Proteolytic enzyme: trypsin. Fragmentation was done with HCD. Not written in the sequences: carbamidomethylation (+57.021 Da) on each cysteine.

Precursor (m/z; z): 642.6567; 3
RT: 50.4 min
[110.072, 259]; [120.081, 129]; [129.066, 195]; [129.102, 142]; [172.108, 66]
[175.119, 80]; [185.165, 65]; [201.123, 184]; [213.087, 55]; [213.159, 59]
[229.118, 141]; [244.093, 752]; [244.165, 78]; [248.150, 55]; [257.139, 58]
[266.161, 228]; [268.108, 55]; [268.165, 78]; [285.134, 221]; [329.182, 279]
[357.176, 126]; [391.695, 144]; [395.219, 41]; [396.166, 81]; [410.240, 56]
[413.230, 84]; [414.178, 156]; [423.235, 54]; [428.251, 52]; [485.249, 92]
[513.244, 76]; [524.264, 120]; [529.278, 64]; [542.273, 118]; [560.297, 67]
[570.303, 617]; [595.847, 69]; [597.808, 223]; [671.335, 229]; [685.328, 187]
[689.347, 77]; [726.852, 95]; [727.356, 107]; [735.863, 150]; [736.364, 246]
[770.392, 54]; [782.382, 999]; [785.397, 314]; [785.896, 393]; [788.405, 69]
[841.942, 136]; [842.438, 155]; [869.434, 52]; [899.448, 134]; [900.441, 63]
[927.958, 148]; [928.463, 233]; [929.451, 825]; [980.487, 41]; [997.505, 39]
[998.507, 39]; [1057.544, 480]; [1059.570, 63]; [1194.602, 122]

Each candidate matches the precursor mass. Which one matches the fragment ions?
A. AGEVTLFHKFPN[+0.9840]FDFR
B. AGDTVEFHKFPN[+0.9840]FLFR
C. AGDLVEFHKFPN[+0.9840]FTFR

Option C. Matches (b and y ions) = 6 for A, 6 for B and 21 for C.

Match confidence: very high
Assigned peaks: 110.072 (imm(H)), 120.081 (imm(F)), 129.066 (b2), 175.119 (y1), 185.165 (int. LV-CO), 201.123 (int. DL-CO), 213.087 (int. PN[+0.9840]), 213.159 (int. LV), 229.118 (int. DL), 244.093 (b3), 257.139 (int. FH-CO), 266.161 (int. HK), 285.134 (int. FH), 329.182 (a4), 357.176 (b4), 391.695 (y6++), 396.166 (int. EFH-H2O), 413.230 (int. FHK), 414.178 (int. EFH), 423.235 (y3), 513.244 (int. VEFH), 529.278 (y8++), 542.273 (int. EFHK), 560.297 (int. FHKF), 570.303 (y4), 597.808 (y9++), 671.335 (y10++), 685.328 (y5), 726.852 (y11-H2O++), 727.356 (y11-NH3++), 735.863 (y11++), 736.364 (y11++ isotope), 782.382 (y6), 785.397 (y12++), 785.896 (y12++ isotope), 841.942 (y13++), 842.438 (y13++ isotope), 899.448 (y14++), 927.958 (y15++), 928.463 (y15++ isotope), 929.451 (y7), 980.487 (b9-NH3), 997.505 (b9), 998.507 (b9 isotope), 1057.544 (y8), 1194.602 (y9)